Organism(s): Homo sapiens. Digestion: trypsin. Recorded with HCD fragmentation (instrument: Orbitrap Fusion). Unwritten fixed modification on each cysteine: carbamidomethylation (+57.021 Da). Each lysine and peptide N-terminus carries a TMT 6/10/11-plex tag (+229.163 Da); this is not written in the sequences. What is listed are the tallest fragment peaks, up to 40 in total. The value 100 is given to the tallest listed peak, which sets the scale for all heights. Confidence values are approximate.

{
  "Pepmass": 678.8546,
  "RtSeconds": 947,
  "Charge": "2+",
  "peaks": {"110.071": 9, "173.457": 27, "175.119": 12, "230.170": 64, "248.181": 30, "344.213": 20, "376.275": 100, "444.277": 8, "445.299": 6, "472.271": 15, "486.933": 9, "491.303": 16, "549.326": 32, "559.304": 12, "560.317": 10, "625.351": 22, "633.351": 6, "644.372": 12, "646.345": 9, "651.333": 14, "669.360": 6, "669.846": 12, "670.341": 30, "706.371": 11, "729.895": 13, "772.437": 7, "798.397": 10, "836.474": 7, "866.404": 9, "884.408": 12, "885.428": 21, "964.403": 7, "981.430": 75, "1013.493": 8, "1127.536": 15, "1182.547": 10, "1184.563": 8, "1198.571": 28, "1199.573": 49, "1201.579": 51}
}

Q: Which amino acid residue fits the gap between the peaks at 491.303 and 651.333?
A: The residue matching the gap of 160.030 is cysteine (C) with carbamidomethylation, residue mass 160.031.

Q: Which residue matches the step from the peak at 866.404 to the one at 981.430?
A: The residue mass of asparagine (N) with deamidation is 115.027, which matches the gap of 115.026.

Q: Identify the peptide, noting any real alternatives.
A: NQSFCN[Deamidated]K
Match confidence: 0.99

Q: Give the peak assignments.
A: {"230.170": "intact tag", "344.213": "b1", "376.275": "y1", "444.277": "a2", "472.271": "b2", "491.303": "y2", "559.304": "b3", "651.333": "y3", "669.846": "precursor-H2O²⁺", "670.341": "precursor-NH3²⁺", "706.371": "b4", "798.397": "y4", "866.404": "b5", "885.428": "y5", "964.403": "b6-NH3", "981.430": "b6", "1013.493": "y6"}